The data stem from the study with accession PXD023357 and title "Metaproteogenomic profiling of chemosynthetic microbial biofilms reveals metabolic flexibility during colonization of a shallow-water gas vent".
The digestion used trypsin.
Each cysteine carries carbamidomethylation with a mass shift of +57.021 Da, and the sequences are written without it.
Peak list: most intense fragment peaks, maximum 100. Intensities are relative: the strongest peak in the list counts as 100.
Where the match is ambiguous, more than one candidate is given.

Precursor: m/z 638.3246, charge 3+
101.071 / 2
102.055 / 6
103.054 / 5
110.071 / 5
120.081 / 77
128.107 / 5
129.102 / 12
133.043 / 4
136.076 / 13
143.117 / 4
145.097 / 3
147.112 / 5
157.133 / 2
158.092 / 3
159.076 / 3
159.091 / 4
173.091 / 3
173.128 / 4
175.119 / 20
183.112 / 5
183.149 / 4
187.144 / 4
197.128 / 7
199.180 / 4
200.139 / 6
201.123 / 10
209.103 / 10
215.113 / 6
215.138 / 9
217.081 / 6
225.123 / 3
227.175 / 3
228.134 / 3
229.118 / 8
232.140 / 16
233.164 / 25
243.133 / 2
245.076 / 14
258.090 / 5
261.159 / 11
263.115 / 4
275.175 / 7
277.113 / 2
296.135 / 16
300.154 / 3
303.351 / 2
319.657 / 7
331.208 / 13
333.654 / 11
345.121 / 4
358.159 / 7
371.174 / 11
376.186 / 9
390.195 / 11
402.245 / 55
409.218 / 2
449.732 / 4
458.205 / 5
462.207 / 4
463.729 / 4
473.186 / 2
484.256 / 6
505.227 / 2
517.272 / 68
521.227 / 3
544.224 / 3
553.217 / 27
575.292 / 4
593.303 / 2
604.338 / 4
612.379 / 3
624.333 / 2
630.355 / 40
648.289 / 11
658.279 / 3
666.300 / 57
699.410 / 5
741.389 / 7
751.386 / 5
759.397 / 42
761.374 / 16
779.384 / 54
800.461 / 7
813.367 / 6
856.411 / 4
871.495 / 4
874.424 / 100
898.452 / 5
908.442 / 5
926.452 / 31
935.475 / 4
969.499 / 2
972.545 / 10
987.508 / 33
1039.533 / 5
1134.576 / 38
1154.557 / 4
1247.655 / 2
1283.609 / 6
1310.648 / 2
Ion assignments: 175.119 = y1, 232.140 = y2, 331.208 = y3, 402.245 = y4, 517.272 = y5, 630.355 = y6, 759.397 = y7, 874.424 = y8, 987.508 = y9, 1134.576 = y10, 1247.655 = y11, 624.333 = y11^2, 209.103 = b2, 296.135 = b3, 553.217 = b5, 277.113 = b5^2, 666.300 = b6, 333.654 = b6^2, 779.384 = b7, 390.195 = b7^2, 926.452 = b8, 463.729 = b8^2, 1039.533 = b9, 1154.557 = b10, 1283.609 = b11, 158.092 = y1-NH3, 215.113 = y2-NH3, 741.389 = y7-H2O, 856.411 = y8-H2O, 969.499 = y9-H2O, 648.289 = b6-H2O, 761.374 = b7-H2O, 908.442 = b8-H2O, 751.386 = a7, 898.452 = a8, 199.180 = internal II-CO, 201.123 = internal ID-CO, 215.138 = internal EI-CO, 217.081 = internal DE-CO, 225.123 = internal EI-H2O, 227.175 = internal II, 228.134 = internal AVG, 229.118 = internal ID, 233.164 = internal IF-CO, 243.133 = internal EI, 245.076 = internal DE, 258.090 = internal PC, 261.159 = internal IF, 300.154 = internal IDA, 345.121 = internal SPC, 358.159 = internal IDE, 371.174 = internal PCI, 376.186 = internal FID, 458.205 = internal SPCI, 473.186 = internal DEID, 484.256 = internal PCII, 505.227 = internal FIDE, 102.055 = imm E, 110.071 = imm H, 120.081 = imm F, 133.043 = imm C(cam)
ID: AHSPCIIFIDEIDAVGR - almost certain, 99%
Modifications: only the fixed ones
Elemental formula: C84H133N23O26S
Calculated monoisotopic mass: 1911.9513 Da
Precursor error: +0.4 ppm
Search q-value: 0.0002
Observed mass: 1911.952 Da